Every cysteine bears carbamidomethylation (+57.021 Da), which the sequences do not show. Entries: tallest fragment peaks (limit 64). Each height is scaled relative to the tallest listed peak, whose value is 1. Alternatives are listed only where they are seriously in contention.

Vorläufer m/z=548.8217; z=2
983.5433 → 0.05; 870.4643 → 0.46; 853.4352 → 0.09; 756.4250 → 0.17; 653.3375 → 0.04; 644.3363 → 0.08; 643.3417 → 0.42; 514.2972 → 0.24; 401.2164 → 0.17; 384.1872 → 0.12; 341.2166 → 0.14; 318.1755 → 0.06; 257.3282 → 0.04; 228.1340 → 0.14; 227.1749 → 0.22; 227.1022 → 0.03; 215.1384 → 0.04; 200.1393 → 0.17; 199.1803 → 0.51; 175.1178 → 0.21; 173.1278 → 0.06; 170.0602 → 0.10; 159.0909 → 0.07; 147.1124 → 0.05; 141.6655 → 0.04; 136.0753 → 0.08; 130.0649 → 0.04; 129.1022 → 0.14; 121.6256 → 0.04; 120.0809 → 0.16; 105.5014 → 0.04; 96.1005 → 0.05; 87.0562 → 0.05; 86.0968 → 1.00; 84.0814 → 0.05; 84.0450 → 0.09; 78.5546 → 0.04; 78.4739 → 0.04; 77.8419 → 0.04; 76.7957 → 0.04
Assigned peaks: 175.1178 is y1, 401.2164 is y3, 514.2972 is y4, 643.3417 is y5, 756.4250 is y6, 870.4643 is y7, 983.5433 is y8, 227.1749 is b2, 341.2166 is b3, 384.1872 is y3-NH3, 853.4352 is y7-NH3, 199.1803 is a2, 200.1393 is internal LN-CO, 227.1022 is internal PE, 228.1340 is internal LN, 84.0450 is imm. E-H2O, 86.0968 is imm. L/I, 87.0562 is imm. N
Match: LLNIEIPER [99%]
Chemical formula: C49H85N13O15 | Calculated monoisotopic mass: 1095.6288 Da | Error: +0.0 ppm | Share of listed intensity explained: 76% | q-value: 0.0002 | From protein: NADH-quinone oxidoreductase subunit D domain-containing protein (ASPBRDRAFT_116210, A0A1L9UXA8) | Protein positions: 171-179 | Species: Aspergillus brasiliensis | Precursor neutral mass: 1095.629 Da

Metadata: Species sampled: Aspergillus brasiliensis CBS 101740. The sample: strain: CBS 101740; material: conidia; treatment: pulsed light; dose: 1.24 J/cm2. The peptides result from digestion with trypsin. Recorded on Q Exactive HF.